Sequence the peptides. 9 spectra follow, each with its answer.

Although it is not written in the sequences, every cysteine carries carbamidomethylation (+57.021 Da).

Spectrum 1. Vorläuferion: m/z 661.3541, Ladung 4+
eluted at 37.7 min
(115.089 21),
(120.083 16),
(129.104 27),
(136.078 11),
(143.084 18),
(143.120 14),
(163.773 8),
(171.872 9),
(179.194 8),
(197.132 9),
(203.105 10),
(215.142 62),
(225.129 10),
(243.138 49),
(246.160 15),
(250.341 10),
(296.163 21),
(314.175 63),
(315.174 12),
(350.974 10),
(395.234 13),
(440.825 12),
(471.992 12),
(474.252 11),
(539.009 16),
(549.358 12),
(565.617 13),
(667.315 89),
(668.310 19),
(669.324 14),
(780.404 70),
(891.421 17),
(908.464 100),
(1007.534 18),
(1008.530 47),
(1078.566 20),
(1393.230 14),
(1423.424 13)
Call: [Gln->pyro-Glu]-QYPISLVLAPTRELAVQIYEEAR (very likely, 90%)
Peak labels:
246.160 → y2
667.315 → y5
780.404 → y6
908.464 → y7
1007.534 → y8
1078.566 → y9
296.163 → internal-ELA-H2O
314.175 → internal-ELA
136.078 → imm. Y

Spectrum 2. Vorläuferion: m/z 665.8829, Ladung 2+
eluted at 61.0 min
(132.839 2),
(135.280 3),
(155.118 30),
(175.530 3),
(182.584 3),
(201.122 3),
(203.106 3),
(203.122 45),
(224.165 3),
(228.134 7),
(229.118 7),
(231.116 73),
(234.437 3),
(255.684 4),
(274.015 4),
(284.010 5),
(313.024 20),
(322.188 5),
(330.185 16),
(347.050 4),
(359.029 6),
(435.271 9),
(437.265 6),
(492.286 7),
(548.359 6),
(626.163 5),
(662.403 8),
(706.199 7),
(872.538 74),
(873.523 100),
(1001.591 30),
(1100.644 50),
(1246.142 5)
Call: VMVQ[Deamidated]PINLIFR (very likely, 85%); alternatively VMVQPIN[Deamidated]LIFR (long shot, 15%)
The site of the modification is ambiguous.
Peak labels under the best match:
322.188 → y2
435.271 → y3
548.359 → y4
662.403 → y5
872.538 → y7
1001.591 → y8
1100.644 → y9
231.116 → b2
330.185 → b3
203.122 → a2
201.122 → internal-VQ[Deamidated]-CO
228.134 → internal-IN
229.118 → internal-VQ[Deamidated]

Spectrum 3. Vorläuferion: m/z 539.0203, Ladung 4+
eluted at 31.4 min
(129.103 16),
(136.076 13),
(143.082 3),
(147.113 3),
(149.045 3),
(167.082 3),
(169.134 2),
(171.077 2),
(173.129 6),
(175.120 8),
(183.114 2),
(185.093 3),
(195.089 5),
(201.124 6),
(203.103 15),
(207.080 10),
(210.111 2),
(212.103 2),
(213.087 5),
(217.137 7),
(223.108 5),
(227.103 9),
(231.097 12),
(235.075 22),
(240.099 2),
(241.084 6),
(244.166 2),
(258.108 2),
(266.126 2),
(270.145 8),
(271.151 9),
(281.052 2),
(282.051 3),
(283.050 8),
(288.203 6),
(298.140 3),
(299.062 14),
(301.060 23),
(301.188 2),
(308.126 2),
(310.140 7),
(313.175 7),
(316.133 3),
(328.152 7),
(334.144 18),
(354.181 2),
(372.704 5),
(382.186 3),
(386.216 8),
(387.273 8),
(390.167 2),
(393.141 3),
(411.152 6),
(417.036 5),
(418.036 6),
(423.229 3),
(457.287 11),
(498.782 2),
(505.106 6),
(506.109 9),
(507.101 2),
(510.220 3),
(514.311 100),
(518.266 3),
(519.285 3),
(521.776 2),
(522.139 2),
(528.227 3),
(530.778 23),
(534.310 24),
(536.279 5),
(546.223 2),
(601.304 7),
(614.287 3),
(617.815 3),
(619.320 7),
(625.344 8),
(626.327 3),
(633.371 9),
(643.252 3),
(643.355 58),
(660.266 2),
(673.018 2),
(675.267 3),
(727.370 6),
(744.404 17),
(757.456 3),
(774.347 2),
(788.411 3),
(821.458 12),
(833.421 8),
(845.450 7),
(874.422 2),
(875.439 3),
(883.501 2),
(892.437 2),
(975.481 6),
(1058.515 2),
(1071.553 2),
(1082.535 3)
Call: M[Oxidation]SVTEGGIKYPETTEGGRPK (near certain, 99%)
Peak labels:
147.113 → y1
244.166 → y2
457.287 → y4
514.311 → y5
643.355 → y6
744.404 → y7
372.704 → y7^2
845.450 → y8
423.229 → y8^2
1071.553 → y10
536.279 → y10^2
617.815 → y11^2
235.075 → b2
334.144 → b3
129.103 → y1-H2O
625.344 → y6-H2O
626.327 → y6-NH3
313.175 → y6-H2O^2
727.370 → y7-NH3
171.077 → b2-CH4SO
270.145 → b3-CH4SO
316.133 → b3-H2O
546.223 → b5-H2O
660.266 → b7-H2O
207.080 → a2
173.129 → internal-VT-CO
183.114 → internal-VT-H2O
185.093 → internal-TT-H2O
201.124 → internal-VT
203.103 → internal-TT
213.087 → internal-TE-H2O
227.103 → internal-PE
231.097 → internal-TE
271.151 → internal-GGR
310.140 → internal-PET-H2O
328.152 → internal-PET
390.167 → internal-YPE
518.266 → internal-KYPE
136.076 → imm. Y

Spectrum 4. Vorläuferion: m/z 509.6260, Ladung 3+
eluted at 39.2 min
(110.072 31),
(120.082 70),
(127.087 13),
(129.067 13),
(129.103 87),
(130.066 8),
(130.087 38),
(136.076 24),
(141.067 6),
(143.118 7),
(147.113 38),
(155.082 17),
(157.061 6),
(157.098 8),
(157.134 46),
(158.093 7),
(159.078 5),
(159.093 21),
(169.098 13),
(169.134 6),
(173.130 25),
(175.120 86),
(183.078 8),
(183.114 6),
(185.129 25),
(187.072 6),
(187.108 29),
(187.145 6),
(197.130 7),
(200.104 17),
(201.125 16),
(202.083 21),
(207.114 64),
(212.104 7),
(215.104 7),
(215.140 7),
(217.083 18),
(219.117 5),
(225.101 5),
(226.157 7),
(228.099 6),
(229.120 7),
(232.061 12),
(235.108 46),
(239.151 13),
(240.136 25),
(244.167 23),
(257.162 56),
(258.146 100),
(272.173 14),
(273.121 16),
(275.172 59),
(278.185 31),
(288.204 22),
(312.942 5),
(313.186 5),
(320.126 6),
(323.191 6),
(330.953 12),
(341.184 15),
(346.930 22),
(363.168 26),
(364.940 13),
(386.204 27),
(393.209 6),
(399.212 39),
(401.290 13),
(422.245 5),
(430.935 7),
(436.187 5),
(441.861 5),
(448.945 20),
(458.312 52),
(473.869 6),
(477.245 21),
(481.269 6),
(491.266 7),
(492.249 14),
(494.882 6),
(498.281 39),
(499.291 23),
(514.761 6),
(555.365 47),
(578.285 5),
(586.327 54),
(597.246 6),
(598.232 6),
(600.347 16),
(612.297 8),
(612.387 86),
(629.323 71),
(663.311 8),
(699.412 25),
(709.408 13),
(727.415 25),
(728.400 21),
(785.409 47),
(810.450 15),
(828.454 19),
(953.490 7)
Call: SLKGEAITDGPGILR (near certain, 99%)
Peak labels:
175.120 → y1
288.204 → y2
401.290 → y3
458.312 → y4
555.365 → y5
278.185 → y5^2
612.387 → y6
727.415 → y7
828.454 → y8
201.125 → b2
258.146 → b5^2
586.327 → b6
699.412 → b7
158.093 → y1-NH3
709.408 → y7-H2O
810.450 → y8-H2O
498.281 → y10-NH3^2
183.114 → b2-H2O
173.130 → a2
212.104 → internal-GPG
386.204 → internal-KGEA

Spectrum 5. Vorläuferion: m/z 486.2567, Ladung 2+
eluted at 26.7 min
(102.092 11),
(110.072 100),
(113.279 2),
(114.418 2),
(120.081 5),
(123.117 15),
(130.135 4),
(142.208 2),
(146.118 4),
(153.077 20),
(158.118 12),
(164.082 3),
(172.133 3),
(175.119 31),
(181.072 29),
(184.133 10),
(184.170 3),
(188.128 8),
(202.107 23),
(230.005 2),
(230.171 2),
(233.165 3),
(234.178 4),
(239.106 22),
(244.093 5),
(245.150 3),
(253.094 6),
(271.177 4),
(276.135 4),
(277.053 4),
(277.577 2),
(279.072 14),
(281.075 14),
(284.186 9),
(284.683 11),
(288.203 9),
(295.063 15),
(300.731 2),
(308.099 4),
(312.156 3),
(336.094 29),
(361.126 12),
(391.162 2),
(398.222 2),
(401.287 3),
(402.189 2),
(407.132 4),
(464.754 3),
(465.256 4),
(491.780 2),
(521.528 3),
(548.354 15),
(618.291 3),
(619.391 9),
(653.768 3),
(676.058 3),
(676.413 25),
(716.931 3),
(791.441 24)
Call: [Carbamyl]-HDGAFLIR (near certain, 99%)
Peak labels:
175.119 → y1
288.203 → y2
401.287 → y3
548.354 → y4
619.391 → y5
676.413 → y6
791.441 → y7
181.072 → b1
271.177 → y2-NH3
153.077 → a1
244.093 → internal-DGA
276.135 → internal-GAF
391.162 → internal-DGAF
110.072 → imm. H
120.081 → imm. F

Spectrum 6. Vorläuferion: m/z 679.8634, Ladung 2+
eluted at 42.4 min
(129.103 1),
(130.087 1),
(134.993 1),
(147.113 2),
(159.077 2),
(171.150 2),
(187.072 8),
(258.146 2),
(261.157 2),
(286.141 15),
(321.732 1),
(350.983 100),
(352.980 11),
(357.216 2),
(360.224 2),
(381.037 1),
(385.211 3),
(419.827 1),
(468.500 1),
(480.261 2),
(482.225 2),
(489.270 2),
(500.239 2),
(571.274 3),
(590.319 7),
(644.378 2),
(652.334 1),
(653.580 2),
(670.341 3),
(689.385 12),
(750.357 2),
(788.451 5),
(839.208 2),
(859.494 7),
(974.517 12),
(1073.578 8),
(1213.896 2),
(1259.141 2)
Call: GEVVDAVVTQ[Deamidated]VNK (near certain, 98%)
Peak labels:
147.113 → y1
261.157 → y2
360.224 → y3
489.270 → y4
590.319 → y5
689.385 → y6
788.451 → y7
859.494 → y8
974.517 → y9
1073.578 → y10
187.072 → b2
286.141 → b3
385.211 → b4
500.239 → b5
571.274 → b6
670.341 → b7
129.103 → y1-H2O
130.087 → y1-NH3
482.225 → b5-H2O
652.334 → b7-H2O
159.077 → a2
258.146 → a3
357.216 → a4

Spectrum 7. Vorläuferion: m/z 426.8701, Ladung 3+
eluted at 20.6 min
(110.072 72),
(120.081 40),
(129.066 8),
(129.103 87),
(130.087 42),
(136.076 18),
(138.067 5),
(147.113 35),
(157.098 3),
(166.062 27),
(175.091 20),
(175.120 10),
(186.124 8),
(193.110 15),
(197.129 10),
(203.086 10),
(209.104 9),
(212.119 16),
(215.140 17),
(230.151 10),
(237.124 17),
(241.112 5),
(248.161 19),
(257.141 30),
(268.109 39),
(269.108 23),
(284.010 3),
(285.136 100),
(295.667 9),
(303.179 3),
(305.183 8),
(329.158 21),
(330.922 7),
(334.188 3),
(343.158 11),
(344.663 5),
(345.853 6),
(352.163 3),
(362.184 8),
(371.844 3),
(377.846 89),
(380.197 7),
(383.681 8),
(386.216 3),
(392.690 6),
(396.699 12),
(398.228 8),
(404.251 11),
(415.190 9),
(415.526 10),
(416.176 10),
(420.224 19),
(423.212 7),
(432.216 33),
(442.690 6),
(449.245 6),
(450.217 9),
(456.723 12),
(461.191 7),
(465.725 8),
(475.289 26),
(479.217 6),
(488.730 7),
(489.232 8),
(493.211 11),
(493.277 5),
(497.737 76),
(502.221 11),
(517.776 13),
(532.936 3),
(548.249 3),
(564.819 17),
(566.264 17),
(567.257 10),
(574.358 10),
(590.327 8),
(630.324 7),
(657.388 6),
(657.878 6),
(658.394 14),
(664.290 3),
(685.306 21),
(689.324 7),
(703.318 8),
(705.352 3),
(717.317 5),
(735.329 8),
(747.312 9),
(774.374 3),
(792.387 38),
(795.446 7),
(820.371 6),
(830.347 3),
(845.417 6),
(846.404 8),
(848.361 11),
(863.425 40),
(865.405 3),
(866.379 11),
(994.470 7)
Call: FHMASDREGTK (near certain, 99%)
Peak labels:
147.113 → y1
248.161 → y2
305.183 → y3
590.327 → y5
295.667 → y5^2
705.352 → y6
792.387 → y7
396.699 → y7^2
863.425 → y8
432.216 → y8^2
994.470 → y9
497.737 → y9^2
566.264 → y10^2
377.846 → y10^3
285.136 → b2
416.176 → b3
129.103 → y1-H2O
130.087 → y1-NH3
230.151 → y2-H2O
209.104 → y4-NH3^2
774.374 → y7-H2O
845.417 → y8-H2O
846.404 → y8-NH3
423.212 → y8-H2O^2
488.730 → y9-H2O^2
257.141 → a2
175.091 → internal-MA-CO
203.086 → internal-MA
241.112 → internal-HM-CO
269.108 → internal-HM
110.072 → imm. H
120.081 → imm. F
489.232 → y9-H2O^2 iso1

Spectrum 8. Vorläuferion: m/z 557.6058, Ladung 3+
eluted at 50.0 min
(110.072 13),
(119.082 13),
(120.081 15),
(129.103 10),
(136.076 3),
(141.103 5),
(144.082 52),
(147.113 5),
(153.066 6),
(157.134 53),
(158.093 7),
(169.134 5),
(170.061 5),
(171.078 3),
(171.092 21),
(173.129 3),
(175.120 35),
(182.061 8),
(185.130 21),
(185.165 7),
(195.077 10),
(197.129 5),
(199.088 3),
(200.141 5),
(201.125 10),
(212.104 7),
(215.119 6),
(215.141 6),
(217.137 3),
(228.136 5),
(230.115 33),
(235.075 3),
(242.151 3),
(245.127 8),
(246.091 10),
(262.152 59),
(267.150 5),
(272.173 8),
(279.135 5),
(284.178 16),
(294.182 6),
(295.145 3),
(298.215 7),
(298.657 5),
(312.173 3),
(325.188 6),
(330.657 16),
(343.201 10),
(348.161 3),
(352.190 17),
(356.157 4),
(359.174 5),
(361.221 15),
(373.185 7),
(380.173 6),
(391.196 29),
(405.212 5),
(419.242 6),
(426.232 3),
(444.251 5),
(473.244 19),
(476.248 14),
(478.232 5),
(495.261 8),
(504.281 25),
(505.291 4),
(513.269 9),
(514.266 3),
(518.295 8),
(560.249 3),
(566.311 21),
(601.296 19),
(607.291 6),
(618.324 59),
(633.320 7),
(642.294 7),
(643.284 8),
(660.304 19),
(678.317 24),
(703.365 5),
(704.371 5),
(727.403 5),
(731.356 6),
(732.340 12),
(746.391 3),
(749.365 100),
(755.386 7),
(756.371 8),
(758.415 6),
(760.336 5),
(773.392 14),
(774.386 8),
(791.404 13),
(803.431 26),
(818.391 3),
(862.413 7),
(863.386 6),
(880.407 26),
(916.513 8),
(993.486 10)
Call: TQLTSM[Oxidation]LMMNLESR (near certain, 99%)
Peak labels:
175.120 → y1
262.152 → y2
391.196 → y3
504.281 → y4
618.324 → y5
749.365 → y6
880.407 → y7
993.486 → y8
230.115 → b2
343.201 → b3
444.251 → b4
678.317 → b6
791.404 → b7
158.093 → y1-NH3
245.127 → y2-NH3
373.185 → y3-H2O
601.296 → y5-NH3
731.356 → y6-H2O
732.340 → y6-NH3
863.386 → y7-NH3
212.104 → b2-H2O
325.188 → b3-H2O
426.232 → b4-H2O
513.269 → b5-H2O
660.304 → b6-H2O
727.403 → b7-CH4SO
773.392 → b7-H2O
197.129 → internal-LT-H2O
200.141 → internal-NL-CO
215.141 → internal-LT
228.136 → internal-NL
235.075 → internal-SM[Oxidation]
242.151 → internal-QL
246.091 → internal-MN
348.161 → internal-SM[Oxidation]L
359.174 → internal-MNL

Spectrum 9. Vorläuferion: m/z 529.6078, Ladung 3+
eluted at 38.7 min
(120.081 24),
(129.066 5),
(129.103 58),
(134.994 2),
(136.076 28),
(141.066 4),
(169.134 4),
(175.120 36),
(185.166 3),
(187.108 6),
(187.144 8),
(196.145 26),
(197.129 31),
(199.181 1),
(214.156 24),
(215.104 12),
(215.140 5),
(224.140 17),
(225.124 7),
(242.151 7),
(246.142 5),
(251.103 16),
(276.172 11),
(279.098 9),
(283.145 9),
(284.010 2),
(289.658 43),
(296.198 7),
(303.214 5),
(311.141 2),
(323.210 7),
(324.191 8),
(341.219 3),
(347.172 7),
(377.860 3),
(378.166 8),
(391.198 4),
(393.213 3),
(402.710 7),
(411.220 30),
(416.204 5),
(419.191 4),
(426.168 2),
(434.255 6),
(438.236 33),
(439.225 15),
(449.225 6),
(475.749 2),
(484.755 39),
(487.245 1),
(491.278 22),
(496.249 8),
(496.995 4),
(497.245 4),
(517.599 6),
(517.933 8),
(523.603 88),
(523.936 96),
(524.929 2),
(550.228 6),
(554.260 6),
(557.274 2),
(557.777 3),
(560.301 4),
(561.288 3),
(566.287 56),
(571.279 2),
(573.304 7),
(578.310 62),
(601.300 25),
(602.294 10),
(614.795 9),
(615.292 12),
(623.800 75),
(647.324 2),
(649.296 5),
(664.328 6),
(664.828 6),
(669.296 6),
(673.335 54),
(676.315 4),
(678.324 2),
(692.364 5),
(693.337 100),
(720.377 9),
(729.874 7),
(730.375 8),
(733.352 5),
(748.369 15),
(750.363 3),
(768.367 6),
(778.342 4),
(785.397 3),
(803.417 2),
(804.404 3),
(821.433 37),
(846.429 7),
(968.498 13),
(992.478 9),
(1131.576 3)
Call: QLVDYFKDSGMKR (near certain, 99%)
Peak labels:
175.120 → y1
303.214 → y2
434.255 → y3
491.278 → y4
246.142 → y4^2
578.310 → y5
289.658 → y5^2
693.337 → y6
347.172 → y6^2
821.433 → y7
411.220 → y7^2
968.498 → y8
484.755 → y8^2
1131.576 → y9
566.287 → y9^2
623.800 → y10^2
416.204 → y10^3
673.335 → y11^2
449.225 → y11^3
729.874 → y12^2
242.151 → b2
341.219 → b3
560.301 → y5-H2O
561.288 → y5-NH3
676.315 → y6-NH3
803.417 → y7-H2O
804.404 → y7-NH3
402.710 → y7-NH3^2
475.749 → y8-H2O^2
557.777 → y9-NH3^2
614.795 → y10-H2O^2
615.292 → y10-NH3^2
664.328 → y11-H2O^2
224.140 → b2-H2O
225.124 → b2-NH3
323.210 → b3-H2O
324.191 → b3-NH3
438.236 → b4-H2O
439.225 → b4-NH3
601.300 → b5-H2O
748.369 → b6-H2O
992.478 → b8-NH3
496.249 → b8-H2O^2
214.156 → a2
523.603 → precursor-H2O^3
523.936 → precursor-NH3^3
187.108 → internal-VD-CO
215.104 → internal-VD
251.103 → internal-DY-CO
276.172 → internal-FK
279.098 → internal-DY
283.145 → internal-YF-CO
311.141 → internal-YF
378.166 → internal-VDY
391.198 → internal-FKD
426.168 → internal-DYF
554.260 → internal-DYFK
120.081 → imm. F
136.076 → imm. Y
664.828 → y11-H2O^2 iso1
730.375 → y12^2 iso1

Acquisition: The sample under study is from Homo sapiens. Digest: trypsin. Fragmentation technique: HCD.